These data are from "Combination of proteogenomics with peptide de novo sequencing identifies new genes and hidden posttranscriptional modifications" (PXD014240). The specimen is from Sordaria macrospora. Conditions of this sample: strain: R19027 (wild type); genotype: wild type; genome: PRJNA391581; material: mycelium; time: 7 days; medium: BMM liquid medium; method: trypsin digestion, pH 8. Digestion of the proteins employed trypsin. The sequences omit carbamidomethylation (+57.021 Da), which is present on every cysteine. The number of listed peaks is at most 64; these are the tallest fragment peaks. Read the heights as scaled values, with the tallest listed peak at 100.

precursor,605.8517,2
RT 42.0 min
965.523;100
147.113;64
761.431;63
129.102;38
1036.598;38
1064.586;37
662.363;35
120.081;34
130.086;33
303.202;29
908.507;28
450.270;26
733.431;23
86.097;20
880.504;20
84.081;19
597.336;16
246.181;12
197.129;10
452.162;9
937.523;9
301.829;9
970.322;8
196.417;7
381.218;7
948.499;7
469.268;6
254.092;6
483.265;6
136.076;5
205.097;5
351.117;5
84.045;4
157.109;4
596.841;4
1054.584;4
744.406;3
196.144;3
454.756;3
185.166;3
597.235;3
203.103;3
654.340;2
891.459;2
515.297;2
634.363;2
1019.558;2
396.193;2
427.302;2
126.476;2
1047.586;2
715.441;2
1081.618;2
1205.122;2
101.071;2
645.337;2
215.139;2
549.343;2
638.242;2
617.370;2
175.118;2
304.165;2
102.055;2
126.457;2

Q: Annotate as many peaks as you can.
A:
147.113: y(1)+ +K
246.181: y(2)+ +V
303.202: y(3)+ +G
450.270: y(4)+ +F
549.343: y(5)+ +V
1054.584: y(10)+
515.297: b(5)+
662.363: b(6)+ +F
761.431: b(7)+ +V
381.218: b(7)++
908.507: b(8)+ +F
454.756: b(8)++
965.523: b(9)+ +G
483.265: b(9)++
1064.586: b(10)+ +V
129.102: y(1)-H2O+
130.086: y(1)-NH3+
1036.598: y(10)-H2O+
645.337: b(6)-NH3+
744.406: b(7)-NH3+
891.459: b(8)-NH3+
948.499: b(9)-NH3+
634.363: a(6)+
880.504: a(8)+
937.523: a(9)+
596.841: p-H2O++
597.336: p-NH3++
205.097: FG internal
304.165: VFG internal
84.081: imm(K-NH3)
86.097: imm(L/I)
120.081: imm(F)

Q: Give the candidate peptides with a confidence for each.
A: RLASSFVFGVK, 99%

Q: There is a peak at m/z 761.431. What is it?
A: What appears at m/z 761.431 is b(7)+, namely the first 7 residues (RLASSFV), charge 1+.

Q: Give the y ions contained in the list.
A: y1, y2, y3, y4, y5 and y10.

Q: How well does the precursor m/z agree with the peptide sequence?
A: The calculated m/z equals 605.8508; accordingly, the error equals +1.5 ppm.